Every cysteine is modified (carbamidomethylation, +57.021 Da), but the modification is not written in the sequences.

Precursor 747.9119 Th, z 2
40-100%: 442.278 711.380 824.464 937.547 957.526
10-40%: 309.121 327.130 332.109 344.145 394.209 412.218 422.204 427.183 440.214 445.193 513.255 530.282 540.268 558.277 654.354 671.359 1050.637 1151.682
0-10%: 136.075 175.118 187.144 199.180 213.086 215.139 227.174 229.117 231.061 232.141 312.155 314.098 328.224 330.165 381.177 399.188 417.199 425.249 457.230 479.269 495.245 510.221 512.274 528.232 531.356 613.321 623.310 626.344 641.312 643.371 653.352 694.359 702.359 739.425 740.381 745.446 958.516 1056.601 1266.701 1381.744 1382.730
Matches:
1. ESVEIIPKTPEPR, 75%
Observed mass: 1493.809 Da
Fragment ions:
- 175.12: y1+
- 417.20: a4+
- 427.18: b4-H2O+
- 445.19: b4+
- 530.28: a5+
- 540.27: b5-H2O+
- 558.28: b5+
- 643.37: a6+
- 653.35: b6-H2O+
- 671.36: b6+
- 824.46: y7+
- 937.55: y8+
- 1050.64: y9+

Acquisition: The study covers Spodoptera frugiperda and Trichoplusia ni. The sample: strain: High Five; material: cells; extract: tryptic peptides, high pH reversed-phase prefractionated; method: MaxQuant Andromeda peak list, HCD FTMS. The protein sample was treated with trypsin for digestion. Processing: isotope clusters collapsed and converted to charge 1; other peaks left as measured.